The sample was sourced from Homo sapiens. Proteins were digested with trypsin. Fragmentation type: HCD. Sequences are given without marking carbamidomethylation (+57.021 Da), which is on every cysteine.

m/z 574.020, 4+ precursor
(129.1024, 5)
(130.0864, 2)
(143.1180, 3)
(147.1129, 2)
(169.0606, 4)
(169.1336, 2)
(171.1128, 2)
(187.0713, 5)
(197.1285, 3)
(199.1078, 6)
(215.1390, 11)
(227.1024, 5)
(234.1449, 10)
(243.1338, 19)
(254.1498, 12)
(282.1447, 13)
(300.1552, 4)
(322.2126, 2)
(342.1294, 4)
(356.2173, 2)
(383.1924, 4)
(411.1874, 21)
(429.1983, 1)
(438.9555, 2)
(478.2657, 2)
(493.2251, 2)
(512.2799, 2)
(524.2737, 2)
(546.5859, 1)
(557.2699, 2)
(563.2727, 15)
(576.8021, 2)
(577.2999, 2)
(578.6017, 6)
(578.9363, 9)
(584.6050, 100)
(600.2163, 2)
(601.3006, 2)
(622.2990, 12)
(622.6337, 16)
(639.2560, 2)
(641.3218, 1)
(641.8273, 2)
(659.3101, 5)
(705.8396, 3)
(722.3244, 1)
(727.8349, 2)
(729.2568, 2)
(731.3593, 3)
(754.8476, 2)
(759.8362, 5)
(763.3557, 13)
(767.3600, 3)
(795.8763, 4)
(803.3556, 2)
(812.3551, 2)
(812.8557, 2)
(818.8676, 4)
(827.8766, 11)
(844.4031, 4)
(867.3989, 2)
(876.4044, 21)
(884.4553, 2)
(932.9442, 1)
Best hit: EGLELPEDEEEKKKM[Oxidation]EESK (prob. 0.90)
PTMs: oxidation on M15
Chemical formula: C95H157N23O40S
Monoisotopic mass: 2292.0679 Da
Explained intensity: 79%
Neutral mass: 2292.051 Da
Matched peaks: y1 +K = 147.1129 | y2 +S = 234.1449 | y6 = 767.3600 | y8++ +KK = 512.2799 | y9++ +E = 576.8021 | y10++ +E = 641.3218 | y11++ +E = 705.8396 | y12++ +D = 763.3557 | y13++ +E = 827.8766 | y14++ +P = 876.4044 | y14+++ = 584.6050 | y15++ +L = 932.9442 | y15+++ = 622.2990 | b2 +EG = 187.0713 | b3 +L = 300.1552 | b4 +E = 429.1983 | y1-H2O = 129.1024 | y1-NH3 = 130.0864 | y12-CH4SO++ = 731.3593 | y13-CH4SO++ = 795.8763 | y13-H2O++ = 818.8676 | y14-CH4SO++ = 844.4031 | y14-H2O++ = 867.3989 | b2-H2O = 169.0606 | b3-H2O = 282.1447 | b4-H2O = 411.1874 | b5-H2O = 524.2737 | int GL-CO = 143.1180 | int GL = 171.1128 | int PE-CO = 199.1078 | int LE-CO = 215.1390 | int PE = 227.1024 | int LE = 243.1338 | int PED = 342.1294 | int LEL = 356.2173 | int PEDEE = 600.2163 | int PEDEEE = 729.2568 | y9++ isotope = 577.2999 | y15+++ isotope = 622.6337 | y10++ isotope = 641.8273